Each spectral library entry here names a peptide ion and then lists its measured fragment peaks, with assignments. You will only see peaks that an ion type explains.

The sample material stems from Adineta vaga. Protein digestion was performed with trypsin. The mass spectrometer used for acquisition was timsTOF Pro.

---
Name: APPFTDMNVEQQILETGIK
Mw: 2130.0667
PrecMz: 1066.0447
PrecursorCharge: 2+
mz: [413.2171, 418.2662, 496.2521, 514.2621, 547.3104, 629.2896, 660.3938, 756.4612, 760.3381, 773.4802, 901.5301, 981.9916, 1021.5217, 1030.5239, 1031.0243, 1057.0381, 1158.6384, 1257.6993]
abundance: [263, 254, 140, 332, 151, 149, 150, 125, 283, 273, 108, 283, 167, 596, 999, 159, 245, 131]
annotation: ["b4", "y4", "b5-H2O", "b5", "y5", "b6", "y6", "y7-NH3", "b7", "y7", "y8", "y17++", "y18-H2O++", "y18++", "y18++ isotope", "prec-H2O++", "y10", "y11"]
Certainty: very high, 99%

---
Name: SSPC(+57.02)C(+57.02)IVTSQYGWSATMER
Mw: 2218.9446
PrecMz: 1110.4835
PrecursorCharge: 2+
mz: [418.1234, 531.2038, 536.2485, 607.2891, 630.2719, 687.2576, 694.3195, 705.2674, 776.3486, 786.3288, 804.3389, 887.3893, 905.3884, 937.4108, 974.4103, 1023.4448, 1100.4841, 1101.4934, 1101.9703, 1102.4718, 1120.4640, 1315.5750, 1416.6279]
abundance: [157, 105, 254, 282, 126, 295, 491, 370, 96, 246, 749, 119, 372, 522, 85, 999, 438, 569, 100, 514, 93, 184, 134]
annotation: ["int. PC(+57.02)C(+57.02)", "int. PC(+57.02)C(+57.02)I", "y4", "y5", "int. PC(+57.02)C(+57.02)IV", "b6-H2O", "y6", "b6", "a7", "b7-H2O", "b7", "b8-H2O", "b8", "y8", "b9-H2O", "y17++", "y9", "prec-H2O++", "prec-NH3++", "b10-H2O", "b10", "y11", "y12"]
Certainty: very high, 99%

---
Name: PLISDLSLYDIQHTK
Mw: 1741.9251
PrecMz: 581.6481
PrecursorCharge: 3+
mz: [316.1502, 324.2292, 367.2094, 385.2201, 392.1826, 393.2513, 403.1843, 411.2591, 429.2358, 452.7303, 453.2329, 494.2362, 495.2683, 496.2553, 498.2931, 508.2799, 513.2797, 526.2881, 608.3500, 609.3268, 611.3773, 621.3630, 626.3604, 639.3732, 698.4103, 708.3936, 710.3622, 723.3813, 726.4022, 741.3900, 766.9041, 821.4786, 839.4927, 886.4383, 904.4518, 1017.5370, 1104.5698]
abundance: [112, 123, 92, 338, 75, 75, 118, 117, 105, 75, 79, 68, 157, 97, 62, 91, 273, 539, 56, 52, 114, 69, 356, 251, 113, 364, 88, 173, 424, 804, 72, 127, 54, 68, 999, 294, 228]
annotation: ["int. ISD", "b3", "y3-H2O", "y3", "int. LYD", "b4-H2O", "int. SDLS", "b4", "int. LISD", "y7++", "y7++ isotope", "int. DIQH", "y4-H2O", "y4-NH3", "a5", "b5-H2O", "y4", "b5", "y5-H2O", "y10++", "a6", "b6-H2O", "y5", "b6", "a7", "b7-H2O", "y12++", "y6-H2O", "b7", "y6", "y13++", "b8-H2O", "b8", "y7-H2O", "y7", "y8", "y9"]
Certainty: very high, 99%

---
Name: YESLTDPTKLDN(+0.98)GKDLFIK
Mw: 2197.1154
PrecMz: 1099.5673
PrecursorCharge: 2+
mz: [265.1184, 407.2634, 520.3513, 576.2767, 691.3084, 709.3023, 820.5001, 910.0009, 935.5325, 953.5195, 969.9685, 1026.5179, 1035.5221, 1050.5526, 1090.5604]
abundance: [222, 152, 336, 140, 152, 524, 583, 142, 310, 413, 671, 413, 413, 158, 999]
annotation: ["a2", "y3", "y4", "b5-H2O", "b6-H2O", "b6", "y7", "y16++", "y8", "y17++", "b17++", "b18++", "b9", "y9", "prec-H2O++"]
Certainty: very high, 99%